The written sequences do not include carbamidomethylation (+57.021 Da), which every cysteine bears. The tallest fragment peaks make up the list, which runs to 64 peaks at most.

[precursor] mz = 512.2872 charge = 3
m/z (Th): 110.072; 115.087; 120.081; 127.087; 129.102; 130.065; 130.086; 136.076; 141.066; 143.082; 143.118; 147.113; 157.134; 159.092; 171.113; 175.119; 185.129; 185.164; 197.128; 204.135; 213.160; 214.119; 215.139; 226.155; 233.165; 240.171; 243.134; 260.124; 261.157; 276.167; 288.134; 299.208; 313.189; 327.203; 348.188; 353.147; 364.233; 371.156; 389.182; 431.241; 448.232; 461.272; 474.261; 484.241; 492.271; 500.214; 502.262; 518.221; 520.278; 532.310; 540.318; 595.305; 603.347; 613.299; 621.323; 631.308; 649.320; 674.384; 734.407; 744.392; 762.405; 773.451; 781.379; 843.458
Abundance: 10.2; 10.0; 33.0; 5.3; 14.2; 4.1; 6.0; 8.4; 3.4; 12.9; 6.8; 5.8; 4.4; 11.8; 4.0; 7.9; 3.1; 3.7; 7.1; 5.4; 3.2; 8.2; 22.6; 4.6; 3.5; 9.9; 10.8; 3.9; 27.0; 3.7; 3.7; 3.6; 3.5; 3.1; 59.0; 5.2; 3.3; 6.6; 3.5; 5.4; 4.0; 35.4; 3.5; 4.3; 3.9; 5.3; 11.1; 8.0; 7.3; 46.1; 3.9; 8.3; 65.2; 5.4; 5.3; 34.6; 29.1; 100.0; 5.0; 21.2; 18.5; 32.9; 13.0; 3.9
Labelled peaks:
  147.11 y1 +K
  204.14 y2 +G
  261.16 y3 +G
  348.19 y4 +S
  461.27 y5 +I
  532.31 y6 +A
  603.35 y7 +A
  674.38 y8 +A
  773.45 y9 +V
  243.13 b2 +IE
  649.32 b6
  762.41 b7 +L
  129.10 y1-H2O
  130.09 y1-NH3
  484.24 b5-H2O
  631.31 b6-H2O
  744.39 b7-H2O
  843.46 b8-H2O
  215.14 a2
  621.32 a6
  734.41 a7
  115.09 AA-CO internal
  143.08 AA internal
  143.12 VA-CO internal
  157.13 AI-CO internal
  171.11 VA internal
  185.13 AI internal
  185.16 LV-CO internal
  213.16 LV internal
  214.12 AAA internal
  260.12 TGT internal
  313.19 VAAA internal
  327.20 AAAI internal
  120.08 imm(F)
Peptide: IETGTFLVAAAISGGK (confidence 0.99)
Modifications: none | Elemental formula: C69H115N17O22 | Matched intensity: 78% | Backbone bonds with an ion: 11 of 15 | Order taken from the database: I1-E2, T3-F6

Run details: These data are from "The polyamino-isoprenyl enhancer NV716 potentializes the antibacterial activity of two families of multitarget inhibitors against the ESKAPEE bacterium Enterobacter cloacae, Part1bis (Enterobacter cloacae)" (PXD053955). Organism(s): Enterobacter cloacae. Experimental condition: strain: ATCC 23355; material: cell lysate; extract: streptavidin enrichment of click-labelled proteins. Proteins were proteolysed with trypsin. For these measurements the instrument was Q Exactive Plus. Note that fragments of known charge are reported as if singly charged.